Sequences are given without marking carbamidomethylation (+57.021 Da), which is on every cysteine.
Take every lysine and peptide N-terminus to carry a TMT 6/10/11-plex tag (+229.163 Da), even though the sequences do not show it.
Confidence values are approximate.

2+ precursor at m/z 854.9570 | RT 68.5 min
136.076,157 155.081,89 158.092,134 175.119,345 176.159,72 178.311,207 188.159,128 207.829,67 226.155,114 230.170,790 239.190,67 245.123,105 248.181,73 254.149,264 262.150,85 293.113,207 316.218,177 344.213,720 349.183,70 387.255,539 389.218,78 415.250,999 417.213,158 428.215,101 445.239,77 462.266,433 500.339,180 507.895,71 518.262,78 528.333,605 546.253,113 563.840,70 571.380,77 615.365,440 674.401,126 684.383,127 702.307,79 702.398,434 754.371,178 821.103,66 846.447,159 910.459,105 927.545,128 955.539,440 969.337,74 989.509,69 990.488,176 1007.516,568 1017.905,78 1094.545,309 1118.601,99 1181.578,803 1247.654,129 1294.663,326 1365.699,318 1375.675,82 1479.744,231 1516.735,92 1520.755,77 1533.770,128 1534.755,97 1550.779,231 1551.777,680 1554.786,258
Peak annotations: y1 (175.119), y2 (262.150), y3 (349.183), y4 (462.266), y6 (754.371), y8 (910.459), y9 (1007.516), y10 (1094.545), y11 (1181.578), y12 (1294.663), y13 (1365.699), b1 (344.213), b2 (415.250), b3 (528.333), b4 (615.365), b5 (702.398), b8 (955.539), b9 (1118.601), b10 (1247.654), y1-NH3 (158.092), y2-NH3 (245.123), y4-NH3 (445.239), y9-H2O (989.509), y9-NH3 (990.488), b5-H2O (684.383), a1 (316.218), a2 (387.255), a3 (500.339), a5 (674.401), a8 (927.545), precursor-NH3++ (846.447), internal-PG (155.081), internal-PGV (254.149), internal-YE (293.113), internal-PGVY (417.213), internal-PGVYE (546.253), immonium Y (136.076), cleaved tag (230.170)
Proposed peptide: NAISSPGVYELSSR
Estimated confidence: 0.99
Other contenders: none close
Mods: only the fixed ones
Precursor mass error: -0.0 ppm
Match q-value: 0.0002
Observed mass: 1707.899 Da
Specificity: one end was not made by the enzyme

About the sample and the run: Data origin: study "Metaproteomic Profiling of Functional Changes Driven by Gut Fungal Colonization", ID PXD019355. Origin (species): Mus musculus. Recorded for this sample: material: jejunal tissue. Peptides were generated by digestion with trypsin. These are HCD spectra acquired on Orbitrap Fusion Lumos.